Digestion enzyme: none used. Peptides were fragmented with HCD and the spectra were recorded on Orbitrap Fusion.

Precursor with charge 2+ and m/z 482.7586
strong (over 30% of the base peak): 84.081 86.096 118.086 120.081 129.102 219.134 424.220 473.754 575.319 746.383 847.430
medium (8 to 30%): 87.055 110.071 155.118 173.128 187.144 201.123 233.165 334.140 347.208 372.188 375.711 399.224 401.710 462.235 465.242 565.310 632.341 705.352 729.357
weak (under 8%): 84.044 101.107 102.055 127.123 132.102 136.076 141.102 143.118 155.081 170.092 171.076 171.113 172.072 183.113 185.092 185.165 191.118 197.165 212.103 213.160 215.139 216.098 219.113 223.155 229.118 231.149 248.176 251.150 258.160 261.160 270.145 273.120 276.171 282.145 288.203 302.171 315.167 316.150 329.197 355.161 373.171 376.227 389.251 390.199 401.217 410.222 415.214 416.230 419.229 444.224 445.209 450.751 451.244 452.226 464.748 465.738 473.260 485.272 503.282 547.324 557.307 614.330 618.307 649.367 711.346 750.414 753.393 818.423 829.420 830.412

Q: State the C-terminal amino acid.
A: Valine, i.e. V.

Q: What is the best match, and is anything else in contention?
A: KFADIGNTV (prob. 99%)

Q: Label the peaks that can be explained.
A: 84.081 K-NH3 immonium | 86.096 L/I immonium | 87.055 N immonium | 101.107 a1 | 118.086 y1 | 120.081 F immonium | 143.118 internal IG-CO | 171.113 internal IG | 172.072 internal GN | 191.118 internal FA-CO | 201.123 y2-H2O | 216.098 internal NT | 219.113 internal FA | 219.134 y2 | 229.118 internal DI | 248.176 a2 | 258.160 b2-H2O | 273.120 internal GNT | 276.171 b2 | 315.167 y3-H2O | 316.150 y3-NH3 | 329.197 b3-H2O | 334.140 internal FAD | 347.208 b3 | 372.188 y4-H2O | 373.171 y4-NH3 | 390.199 y4 | 415.214 b8-H2O++ | 424.220 b8++ | 444.224 b4-H2O | 445.209 b4-NH3 | 462.235 b4 | 473.754 parent-H2O++ | 485.272 y5-H2O | 503.282 y5 | 547.324 a5 | 557.307 b5-H2O | 575.319 b5 | 614.330 b6-H2O | 618.307 y6 | 632.341 b6 | 729.357 b7-NH3 | 746.383 b7 | 829.420 b8-H2O | 830.412 b8-NH3 | 847.430 b8

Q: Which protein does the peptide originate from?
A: Uridine 5'-monophosphate synthase (UMPS, P11172), residues 314 to 322.

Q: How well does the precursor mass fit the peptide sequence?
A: +0.1 ppm, based on a calculated m/z of 482.7585.

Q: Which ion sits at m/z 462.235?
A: The peak at m/z 462.235 belongs to b4, i.e. the first 4 residues (KFAD), charge 1+.

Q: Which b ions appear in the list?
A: b2, b3, b4, b5, b6, b7 and b8.